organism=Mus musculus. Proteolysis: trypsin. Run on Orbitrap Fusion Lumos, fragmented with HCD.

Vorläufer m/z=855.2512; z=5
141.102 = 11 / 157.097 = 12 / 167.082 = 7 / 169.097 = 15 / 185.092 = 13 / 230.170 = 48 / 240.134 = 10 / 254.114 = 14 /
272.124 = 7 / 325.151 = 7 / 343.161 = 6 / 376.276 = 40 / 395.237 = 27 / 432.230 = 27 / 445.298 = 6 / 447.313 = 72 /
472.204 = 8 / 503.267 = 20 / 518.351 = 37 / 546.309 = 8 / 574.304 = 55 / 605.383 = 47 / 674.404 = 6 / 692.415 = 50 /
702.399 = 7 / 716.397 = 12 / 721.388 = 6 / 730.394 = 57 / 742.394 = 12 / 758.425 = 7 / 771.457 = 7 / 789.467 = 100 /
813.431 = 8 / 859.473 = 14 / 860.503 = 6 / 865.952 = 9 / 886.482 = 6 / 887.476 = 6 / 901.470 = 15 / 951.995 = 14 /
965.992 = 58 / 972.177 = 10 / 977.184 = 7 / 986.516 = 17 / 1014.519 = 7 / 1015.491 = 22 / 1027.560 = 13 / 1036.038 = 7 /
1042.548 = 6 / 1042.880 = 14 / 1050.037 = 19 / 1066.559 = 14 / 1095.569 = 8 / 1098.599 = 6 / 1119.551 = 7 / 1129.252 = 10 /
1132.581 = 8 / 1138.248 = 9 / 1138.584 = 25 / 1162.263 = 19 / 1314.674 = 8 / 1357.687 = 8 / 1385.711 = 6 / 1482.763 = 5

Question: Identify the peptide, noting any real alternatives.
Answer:
  [+229.1629]-SDAAPAASDSK[+229.1629]PSSAEPAPSSK[+229.1629]ETPAASEAPSSAAK[+229.1629] [99%]

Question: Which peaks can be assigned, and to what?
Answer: y1+ 376.276; y2+ 447.313; y3+ 518.351; y4+ 605.383; y5+ 692.415; y6+ 789.467; y6++ 395.237; y7+ 860.503; b2+ 432.230; b3+ 503.267; b4+ 574.304; b6+ 742.394; b7+ 813.431; b9+ 1015.491; b11++ 730.394; b14++ 865.952; b15++ 901.470; b16++ 965.992; b17++ 1014.519; b18++ 1050.037; b24+++ 986.516; b26+++ 1042.548; b29+++ 1138.248; y5-H2O+ 674.404; y6-H2O+ 771.457; b11-H2O++ 721.388; a4+ 546.309; int. AP-CO 141.102; int. PS-CO 157.097; int. PS-H2O 167.082; int. AP 169.097; int. PS 185.092; int. AAP 240.134; int. PSS-H2O 254.114; int. PSS 272.124; int. PSSA 343.161; int. SK[+229.1629] 445.298; int. PSSAE 472.204; int. PSSK[+229.1629]E 758.425; int. PSSK[+229.1629]ET 859.473; intact tag 230.170; b26+++ M+1 1042.880; b29+++ M+1 1138.584

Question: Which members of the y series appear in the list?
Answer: y1, y2, y3, y4, y5, y6 and y7.

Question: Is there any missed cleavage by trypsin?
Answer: Count: 1. Location: after K22.

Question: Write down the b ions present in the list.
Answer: b2, b3, b4, b6, b7, b9, b11, b14, b15, b16, b17, b18, b24, b26 and b29.

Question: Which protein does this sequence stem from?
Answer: Brain acid soluble protein 1 (Basp1, Q91XV3), residues 160 to 195.